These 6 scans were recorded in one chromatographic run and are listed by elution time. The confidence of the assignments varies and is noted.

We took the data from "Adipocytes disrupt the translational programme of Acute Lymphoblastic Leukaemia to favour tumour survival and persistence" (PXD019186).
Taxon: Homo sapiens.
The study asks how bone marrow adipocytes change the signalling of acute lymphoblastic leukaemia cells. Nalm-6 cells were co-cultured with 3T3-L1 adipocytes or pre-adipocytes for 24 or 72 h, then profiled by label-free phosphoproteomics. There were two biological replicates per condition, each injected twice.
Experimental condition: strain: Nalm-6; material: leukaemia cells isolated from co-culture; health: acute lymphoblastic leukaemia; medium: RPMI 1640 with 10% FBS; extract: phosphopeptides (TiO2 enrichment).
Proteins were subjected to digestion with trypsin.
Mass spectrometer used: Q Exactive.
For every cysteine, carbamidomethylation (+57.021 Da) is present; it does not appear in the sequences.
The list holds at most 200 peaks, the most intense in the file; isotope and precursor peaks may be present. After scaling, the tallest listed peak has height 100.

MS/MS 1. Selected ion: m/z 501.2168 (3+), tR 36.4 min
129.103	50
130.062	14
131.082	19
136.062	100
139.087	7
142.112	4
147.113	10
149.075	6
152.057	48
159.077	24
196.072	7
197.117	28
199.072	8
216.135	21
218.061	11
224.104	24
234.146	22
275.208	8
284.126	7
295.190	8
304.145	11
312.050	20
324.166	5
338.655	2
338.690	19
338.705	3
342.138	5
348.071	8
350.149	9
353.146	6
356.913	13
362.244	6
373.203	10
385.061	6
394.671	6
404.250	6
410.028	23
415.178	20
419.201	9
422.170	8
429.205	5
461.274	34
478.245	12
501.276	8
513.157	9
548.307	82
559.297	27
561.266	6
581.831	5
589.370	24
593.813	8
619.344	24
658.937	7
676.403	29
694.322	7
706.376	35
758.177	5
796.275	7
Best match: GCS[Phospho]PGESASGGLSKK
Conf.: 0.90
Precursor mass error: +0.4 ppm | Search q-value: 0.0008 | Protein: BCL11 transcription factor A (BCL11A, Q9H165) | Measured neutral mass: 1500.629 Da
Ions assigned: 129.103 -> y1-H2O, 676.403 -> y7, 559.297 -> y12++, 589.370 -> y6, 218.061 -> b2, 147.113 -> y1, 373.203 -> y12+++, 593.813 -> y13-H3PO4++, 275.208 -> y2, 295.190 -> y6++, 362.244 -> y3, 385.061 -> b3, 338.705 -> y7++

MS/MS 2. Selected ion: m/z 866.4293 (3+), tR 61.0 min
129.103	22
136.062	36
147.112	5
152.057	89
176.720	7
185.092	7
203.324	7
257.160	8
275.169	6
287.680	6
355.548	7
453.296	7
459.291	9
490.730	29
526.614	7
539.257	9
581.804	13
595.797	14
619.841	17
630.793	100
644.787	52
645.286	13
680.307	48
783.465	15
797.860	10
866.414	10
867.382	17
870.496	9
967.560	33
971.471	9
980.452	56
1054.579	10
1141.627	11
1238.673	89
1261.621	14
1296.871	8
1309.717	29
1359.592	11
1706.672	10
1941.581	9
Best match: TDSQSVRHS[Phospho]PIAPSSPSPQVLAQK
Conf.: 0.45
Competing matches: T[Phospho]DSQSVRHSPIAPSSPSPQVLAQK, probability 0.20; TDS[Phospho]QSVRHSPIAPSSPSPQVLAQK, probability 0.20; TDSQS[Phospho]VRHSPIAPSSPSPQVLAQK, probability 0.15
Same sequence; the site is what is uncertain.
Protein: Inner centromere protein (INCENP, Q9NQS7) | Measured neutral mass: 2596.266 Da
Ions assigned, assuming the first: 1238.673 -> y12, 980.452 -> b9-H3PO4, 644.787 -> b11++, 680.307 -> b12++, 967.560 -> y9, 490.730 -> b9-H3PO4++, 1309.717 -> y13, 129.103 -> y1-H2O, 619.841 -> y12++, 783.465 -> y7, 1261.621 -> b12-H3PO4, 595.797 -> b11-H3PO4++, 645.286 -> b11++ iso1, 1141.627 -> y11, 1359.592 -> b12, 1054.579 -> y10, 971.471 -> b19-H3PO4++, 870.496 -> y8, 459.291 -> y4, 539.257 -> b10-H3PO4++, 257.160 -> y2-H2O, 185.092 -> internal PS, 275.169 -> y2, 147.112 -> y1

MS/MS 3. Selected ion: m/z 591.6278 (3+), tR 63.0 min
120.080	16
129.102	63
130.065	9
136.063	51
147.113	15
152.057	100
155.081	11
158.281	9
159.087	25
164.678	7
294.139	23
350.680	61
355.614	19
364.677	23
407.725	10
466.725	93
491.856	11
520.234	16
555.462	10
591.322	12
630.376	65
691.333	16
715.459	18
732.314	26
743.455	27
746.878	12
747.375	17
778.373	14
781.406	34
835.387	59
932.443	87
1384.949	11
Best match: LPS[Phospho]RPPLPGSGGSQSGAK
Conf.: 0.90
Precursor mass error: -0.1 ppm | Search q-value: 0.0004 | Protein: Protein phosphatase methylesterase 1 (PPME1, Q9Y570) | Measured neutral mass: 1771.862 Da
Ions assigned: 466.725 -> y11++, 932.443 -> y11, 630.376 -> b6-H3PO4, 129.102 -> y1-H2O, 835.387 -> y10, 781.406 -> y17-H3PO4++, 743.455 -> b7-H3PO4, 364.677 -> b6++, 691.333 -> y8, 147.113 -> y1, 778.373 -> y9, 155.081 -> internal PG

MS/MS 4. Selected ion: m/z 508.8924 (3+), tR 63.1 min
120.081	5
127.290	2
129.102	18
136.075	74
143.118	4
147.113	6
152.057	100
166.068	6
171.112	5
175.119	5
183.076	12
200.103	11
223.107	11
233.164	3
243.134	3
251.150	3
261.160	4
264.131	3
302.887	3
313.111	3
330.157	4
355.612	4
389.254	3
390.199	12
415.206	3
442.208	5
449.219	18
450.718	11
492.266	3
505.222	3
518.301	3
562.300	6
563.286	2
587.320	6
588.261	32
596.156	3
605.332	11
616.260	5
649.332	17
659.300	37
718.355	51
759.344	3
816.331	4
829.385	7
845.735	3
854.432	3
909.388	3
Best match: KFLESYAT[Phospho]DNEK
Conf.: 0.99
Precursor mass error: +0.6 ppm | Protein: Regulator of nonsense transcripts 3B (UPF3B, Q9BZI7) | Measured neutral mass: 1523.655 Da
Ions assigned: 136.075 -> immonium Y, 659.300 -> y6-H3PO4, 588.261 -> y5-H3PO4, 129.102 -> y1-H2O, 390.199 -> y3, 605.332 -> b5, 587.320 -> b5-H2O, 147.113 -> y1, 616.260 -> b10-H2O++, 120.081 -> immonium F, 330.157 -> y6-H3PO4++, 505.222 -> y4, 909.388 -> y8-H3PO4, 389.254 -> b3, 518.301 -> b4

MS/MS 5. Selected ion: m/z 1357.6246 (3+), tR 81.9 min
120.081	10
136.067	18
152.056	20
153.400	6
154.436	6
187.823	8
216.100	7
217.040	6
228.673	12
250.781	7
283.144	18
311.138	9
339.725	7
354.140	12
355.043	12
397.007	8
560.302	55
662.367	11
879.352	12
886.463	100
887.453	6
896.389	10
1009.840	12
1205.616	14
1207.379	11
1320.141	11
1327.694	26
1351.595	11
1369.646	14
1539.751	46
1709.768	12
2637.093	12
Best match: FYSQQNQPNLDTQSGPESLLNSQS[Phospho]PESKPQTPSQTK
Conf.: 0.45
Competing matches: FYSQQNQPNLDTQSGPESLLNS[Phospho]QSPESKPQTPSQTK, probability 0.10
Same sequence; the site is what is uncertain.
Measured neutral mass: 4069.852 Da
Ions assigned, assuming the first: 886.463 -> y8, 560.302 -> y5, 1327.694 -> y12, 283.144 -> a2, 1709.768 -> y15, 879.352 -> b7-NH3, 896.389 -> b7, 120.081 -> immonium F, 311.138 -> b2, 216.100 -> internal SQ

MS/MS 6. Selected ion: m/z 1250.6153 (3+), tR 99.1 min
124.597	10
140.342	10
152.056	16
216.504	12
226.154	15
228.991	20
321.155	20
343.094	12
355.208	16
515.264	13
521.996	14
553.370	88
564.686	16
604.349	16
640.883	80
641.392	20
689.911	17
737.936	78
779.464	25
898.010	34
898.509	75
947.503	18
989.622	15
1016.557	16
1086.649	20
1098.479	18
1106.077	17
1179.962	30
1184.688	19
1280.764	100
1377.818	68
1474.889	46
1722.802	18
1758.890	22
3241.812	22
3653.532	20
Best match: KPSKYPLCSADAAVSTT[Phospho]PPGS[Phospho]PPPPPPLPEPPVLK
Conf.: 0.35
Competing matches: KPSKYPLCSADAAVS[Phospho]TTPPGS[Phospho]PPPPPPLPEPPVLK, probability 0.20; KPSKYPLCSADAAVST[Phospho]TPPGS[Phospho]PPPPPPLPEPPVLK, probability 0.10; KPSKYPLCS[Phospho]ADAAVSTTPPGS[Phospho]PPPPPPLPEPPVLK, probability 0.10
Same sequence; the site is what is uncertain.
Measured neutral mass: 3748.824 Da
Ions assigned, assuming the first: 1280.764 -> y12, 553.370 -> y5, 640.883 -> y12++, 737.936 -> y14++, 1377.818 -> y13, 1474.889 -> y14, 898.010 -> y18-H3PO4++, 779.464 -> y7, 1086.649 -> y10, 604.349 -> b5, 226.154 -> b2